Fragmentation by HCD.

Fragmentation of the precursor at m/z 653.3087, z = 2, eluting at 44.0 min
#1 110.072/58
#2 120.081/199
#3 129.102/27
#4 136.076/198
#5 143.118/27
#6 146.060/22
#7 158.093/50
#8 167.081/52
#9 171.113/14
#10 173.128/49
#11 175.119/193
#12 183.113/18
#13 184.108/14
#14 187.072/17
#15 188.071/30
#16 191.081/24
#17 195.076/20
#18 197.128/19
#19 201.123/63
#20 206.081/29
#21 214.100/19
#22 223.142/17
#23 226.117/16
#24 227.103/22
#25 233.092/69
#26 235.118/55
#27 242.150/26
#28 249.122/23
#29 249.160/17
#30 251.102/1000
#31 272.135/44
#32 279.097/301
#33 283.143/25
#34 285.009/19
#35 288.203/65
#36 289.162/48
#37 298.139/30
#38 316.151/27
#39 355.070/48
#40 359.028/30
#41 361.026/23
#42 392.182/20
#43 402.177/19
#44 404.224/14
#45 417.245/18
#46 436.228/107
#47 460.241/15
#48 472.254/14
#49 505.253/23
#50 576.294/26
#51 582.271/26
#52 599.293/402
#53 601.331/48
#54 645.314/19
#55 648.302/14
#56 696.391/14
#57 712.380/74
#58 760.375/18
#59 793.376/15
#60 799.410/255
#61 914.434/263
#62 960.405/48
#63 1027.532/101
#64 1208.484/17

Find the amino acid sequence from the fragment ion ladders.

Neutral precursor mass: 1304.603 Da, from m/z 653.3087 at charge 2+.

y-ion ladder, read starting at the C-terminus, from H2O plus a proton (19.018):
y1 175.119: +156.101 = R
y2 289.162: +114.043 = N
y3 436.228: +147.066 = F
y4 599.293: +163.065 = Y
y5 712.380: +113.087 = L/I
y6 799.410: +87.030 = S
y7 914.434: +115.024 = D
Step from the final y ion to the whole peptide (MH+): 391.18 = a stretch of undetermined residues

b ladder, read from the N-terminal end, beginning with a proton (1.007):
b2 279.097: +278.090 = a gap (could be D + Y, or F + M, or M + M(+15.99), in either order)
b3 392.182: +113.085 = L/I

The steps fix {278.090}LDSLYFNR, where a mass stands for residues that they leave open. Any L could be I.

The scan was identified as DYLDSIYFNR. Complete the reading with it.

The gap of 278.090 is DY, calculated 278.090.
Calculated mass 1304.604 Da; observed 1304.603 Da.

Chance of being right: 0.99
Peak annotations:
* 175.12 = y1
* 289.16 = y2
* 436.23 = y3
* 599.29 = y4
* 712.38 = y5
* 799.41 = y6
* 914.43 = y7
* 279.10 = b2
* 392.18 = b3
* 158.09 = y1-NH3
* 272.14 = y2-NH3
* 582.27 = y4-NH3
* 505.25 = y8-H2O++
* 251.10 = a2
* 173.13 = internal SI-CO
* 183.11 = internal SI-H2O
* 201.12 = internal SI
* 298.14 = internal LDS-H2O
* 316.15 = internal LDS
* 120.08 = imm F
* 136.08 = imm Y